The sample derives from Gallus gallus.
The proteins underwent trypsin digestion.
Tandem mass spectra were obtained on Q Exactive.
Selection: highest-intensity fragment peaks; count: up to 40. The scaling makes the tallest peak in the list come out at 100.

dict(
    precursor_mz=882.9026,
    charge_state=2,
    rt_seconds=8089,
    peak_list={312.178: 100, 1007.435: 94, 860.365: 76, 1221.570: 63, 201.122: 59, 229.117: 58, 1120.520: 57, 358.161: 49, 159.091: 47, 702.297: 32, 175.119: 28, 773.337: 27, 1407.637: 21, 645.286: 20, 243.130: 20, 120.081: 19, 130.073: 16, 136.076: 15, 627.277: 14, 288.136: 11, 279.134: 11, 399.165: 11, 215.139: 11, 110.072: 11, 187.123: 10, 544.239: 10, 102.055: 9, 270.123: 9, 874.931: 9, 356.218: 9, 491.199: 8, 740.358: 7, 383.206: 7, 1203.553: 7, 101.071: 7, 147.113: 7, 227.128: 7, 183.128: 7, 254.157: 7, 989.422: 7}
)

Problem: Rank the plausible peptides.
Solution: DLEWTLFSAGMSDHR
Confidence: 99%

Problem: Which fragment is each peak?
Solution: 102.055: imm(E) | 110.072: imm(H) | 120.081: imm(F) | 159.091: imm(W) | 175.119: y1 | 201.122: a2 | 215.139: internal TL | 229.117: b2 | 270.123: internal WT-H2O | 288.136: internal WT | 312.178: y2 | 358.161: b3 | 544.239: b4 | 627.277: b5-H2O | 645.286: b5 | 702.297: y6 | 740.358: b6-H2O | 773.337: y7 | 860.365: y8 | 989.422: y9-H2O | 1007.435: y9 | 1120.520: b10 | 1203.553: y11-H2O | 1221.570: y11 | 1407.637: y12

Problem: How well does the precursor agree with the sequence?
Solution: The calculated value is m/z 882.9041, and the resulting error is -1.7 ppm.

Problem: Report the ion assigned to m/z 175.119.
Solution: The peak at m/z 175.119 is y1: the last residue (R), charge 1+.

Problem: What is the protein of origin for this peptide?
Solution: Heteroous nuclear ribonucleoprotein H1 (HNRNPH1, A0A8V0YJ12), residues 313 to 327.